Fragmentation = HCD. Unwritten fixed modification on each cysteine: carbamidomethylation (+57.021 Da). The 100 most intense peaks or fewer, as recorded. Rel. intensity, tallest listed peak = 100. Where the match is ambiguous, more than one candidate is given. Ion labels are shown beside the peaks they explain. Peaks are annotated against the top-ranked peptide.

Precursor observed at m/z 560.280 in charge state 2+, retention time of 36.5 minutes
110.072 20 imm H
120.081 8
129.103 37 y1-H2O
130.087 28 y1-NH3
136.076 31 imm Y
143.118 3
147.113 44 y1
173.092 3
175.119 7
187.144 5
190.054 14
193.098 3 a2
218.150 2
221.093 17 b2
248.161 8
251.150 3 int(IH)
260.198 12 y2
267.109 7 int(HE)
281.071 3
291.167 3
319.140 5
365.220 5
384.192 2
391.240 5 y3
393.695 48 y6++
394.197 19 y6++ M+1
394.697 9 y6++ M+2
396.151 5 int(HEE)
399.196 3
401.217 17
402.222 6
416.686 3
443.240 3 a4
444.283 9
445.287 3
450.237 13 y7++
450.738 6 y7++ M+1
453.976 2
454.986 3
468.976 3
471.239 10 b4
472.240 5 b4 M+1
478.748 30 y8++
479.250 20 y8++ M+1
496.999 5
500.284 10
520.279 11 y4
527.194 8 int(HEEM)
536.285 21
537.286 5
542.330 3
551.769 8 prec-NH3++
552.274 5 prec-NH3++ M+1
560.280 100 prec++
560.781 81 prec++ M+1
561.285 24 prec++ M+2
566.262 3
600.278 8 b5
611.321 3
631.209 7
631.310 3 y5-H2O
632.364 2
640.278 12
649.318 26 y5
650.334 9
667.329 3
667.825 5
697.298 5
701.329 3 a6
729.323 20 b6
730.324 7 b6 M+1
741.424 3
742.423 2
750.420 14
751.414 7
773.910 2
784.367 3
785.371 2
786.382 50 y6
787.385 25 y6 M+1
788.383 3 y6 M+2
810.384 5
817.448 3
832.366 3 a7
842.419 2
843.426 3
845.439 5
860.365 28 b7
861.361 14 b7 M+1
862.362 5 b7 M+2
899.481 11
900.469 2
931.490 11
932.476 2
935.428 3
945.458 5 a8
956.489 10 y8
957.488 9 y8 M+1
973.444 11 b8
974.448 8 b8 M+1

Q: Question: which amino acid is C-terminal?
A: K (lysine).

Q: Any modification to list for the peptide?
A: None.

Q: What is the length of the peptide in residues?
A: 9 residues in total.

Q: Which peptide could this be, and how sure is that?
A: YGIHEEMLK
Match confidence: almost certain, 99%

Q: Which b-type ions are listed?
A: b2, b4, b5, b6, b7 and b8.